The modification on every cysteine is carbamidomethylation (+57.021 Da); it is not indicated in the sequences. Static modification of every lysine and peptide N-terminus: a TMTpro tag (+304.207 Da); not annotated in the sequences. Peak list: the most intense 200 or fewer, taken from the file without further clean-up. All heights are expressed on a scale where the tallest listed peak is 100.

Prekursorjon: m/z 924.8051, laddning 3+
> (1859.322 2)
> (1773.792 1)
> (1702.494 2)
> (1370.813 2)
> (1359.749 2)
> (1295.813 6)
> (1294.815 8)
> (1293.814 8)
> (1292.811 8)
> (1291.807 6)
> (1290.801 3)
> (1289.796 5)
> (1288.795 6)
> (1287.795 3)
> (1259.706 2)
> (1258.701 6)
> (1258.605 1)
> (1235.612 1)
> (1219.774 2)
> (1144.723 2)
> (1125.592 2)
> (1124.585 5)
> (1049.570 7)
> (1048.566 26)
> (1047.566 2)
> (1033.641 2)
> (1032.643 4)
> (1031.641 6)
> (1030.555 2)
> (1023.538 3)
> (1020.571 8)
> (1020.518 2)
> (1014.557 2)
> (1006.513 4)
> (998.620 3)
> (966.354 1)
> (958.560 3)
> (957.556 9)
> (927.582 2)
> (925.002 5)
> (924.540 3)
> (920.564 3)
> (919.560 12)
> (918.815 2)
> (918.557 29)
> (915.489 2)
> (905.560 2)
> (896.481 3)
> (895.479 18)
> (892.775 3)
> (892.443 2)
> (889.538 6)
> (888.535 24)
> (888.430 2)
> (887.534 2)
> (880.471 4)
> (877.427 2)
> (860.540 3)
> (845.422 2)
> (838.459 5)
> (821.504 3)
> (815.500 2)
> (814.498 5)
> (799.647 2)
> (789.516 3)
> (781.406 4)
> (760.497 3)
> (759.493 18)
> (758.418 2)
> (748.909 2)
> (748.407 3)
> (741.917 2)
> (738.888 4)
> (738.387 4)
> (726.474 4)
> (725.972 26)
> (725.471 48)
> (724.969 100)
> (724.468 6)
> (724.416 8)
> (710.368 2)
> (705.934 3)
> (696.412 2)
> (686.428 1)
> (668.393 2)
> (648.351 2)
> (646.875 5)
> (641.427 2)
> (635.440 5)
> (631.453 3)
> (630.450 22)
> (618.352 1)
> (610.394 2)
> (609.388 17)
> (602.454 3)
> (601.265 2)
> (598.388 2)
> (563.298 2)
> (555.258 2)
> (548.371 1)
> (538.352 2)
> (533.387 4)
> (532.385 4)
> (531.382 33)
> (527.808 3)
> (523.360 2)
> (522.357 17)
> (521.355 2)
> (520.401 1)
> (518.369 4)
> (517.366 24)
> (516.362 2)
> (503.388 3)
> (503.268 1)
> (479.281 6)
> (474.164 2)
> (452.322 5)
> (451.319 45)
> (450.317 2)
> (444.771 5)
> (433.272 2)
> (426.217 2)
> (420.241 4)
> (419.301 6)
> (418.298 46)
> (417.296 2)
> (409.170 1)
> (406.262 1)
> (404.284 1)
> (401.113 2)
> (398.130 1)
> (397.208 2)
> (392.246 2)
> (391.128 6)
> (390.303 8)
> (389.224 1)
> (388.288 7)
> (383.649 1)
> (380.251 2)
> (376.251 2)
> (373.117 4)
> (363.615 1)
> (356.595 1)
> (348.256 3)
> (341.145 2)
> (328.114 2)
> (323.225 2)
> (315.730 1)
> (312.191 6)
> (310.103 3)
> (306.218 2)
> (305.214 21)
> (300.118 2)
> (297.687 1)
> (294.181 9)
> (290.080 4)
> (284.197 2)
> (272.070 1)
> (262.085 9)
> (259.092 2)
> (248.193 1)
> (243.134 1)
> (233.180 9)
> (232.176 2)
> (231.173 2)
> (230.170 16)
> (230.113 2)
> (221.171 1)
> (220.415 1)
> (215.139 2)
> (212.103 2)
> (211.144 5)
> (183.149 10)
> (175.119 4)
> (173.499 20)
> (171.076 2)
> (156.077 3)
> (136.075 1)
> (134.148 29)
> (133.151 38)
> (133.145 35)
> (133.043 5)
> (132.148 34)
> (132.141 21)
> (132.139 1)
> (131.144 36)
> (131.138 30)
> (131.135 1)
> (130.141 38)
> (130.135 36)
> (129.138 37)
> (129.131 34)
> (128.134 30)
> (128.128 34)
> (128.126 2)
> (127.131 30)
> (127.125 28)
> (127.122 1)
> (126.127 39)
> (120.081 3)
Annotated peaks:
451.319,y1
522.357,y2
609.388,y3
724.416,y4
838.459,y5
895.479,y6
1023.538,y7
1124.585,y8
418.298,b1
517.366,b2
630.450,b3
759.493,b4
888.535,b5
1048.566,b6
1258.701,b8
1359.749,b9
1006.513,y7-NH3
503.268,y7-H2O++
1235.612,y9-H2O
1030.555,b6-H2O
390.303,a1
602.454,a3
860.540,a5
1020.571,a6
294.181,internal PLT-H2O
312.191,internal PLT
373.117,internal TCE-H2O
391.128,internal TCE
601.265,internal PLTCE
133.043,imm(C(cam))
305.214,intact tag
126.127,reporter
127.122,reporter
127.125,reporter
127.131,reporter
128.126,reporter
128.128,reporter
128.134,reporter
129.131,reporter
129.138,reporter
130.135,reporter
130.141,reporter
131.135,reporter
131.138,reporter
131.144,reporter
132.139,reporter
132.141,reporter
132.148,reporter
133.145,reporter
133.151,reporter
134.148,reporter
306.218,intact tag 13C
419.301,b1 13C
452.322,y1 13C
518.369,b2 13C
523.360,y2 13C
610.394,y3 13C
631.453,b3 13C
760.497,b4 13C
889.538,b5 13C
896.481,y6 13C
1049.570,b6 13C
1125.592,y8 13C
1259.706,b8 13C
Peptide call: LVIEECPLTCETQGNDSAK, probability 99%
Modified residues: only the fixed ones
Molecular formula: C104[13C]14H196N26[15N]4O41S2
Matched intensity: 59%
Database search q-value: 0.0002
Measured neutral mass: 2771.393 Da
Order taken from the database: P7-L8, C10-E11

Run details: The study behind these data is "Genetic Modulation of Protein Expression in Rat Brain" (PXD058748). The sample comes from Rattus norvegicus. Experimental condition: material: whole brain. The protein sample was treated with trypsin for digestion. Data were collected with HCD fragmentation on Orbitrap Fusion.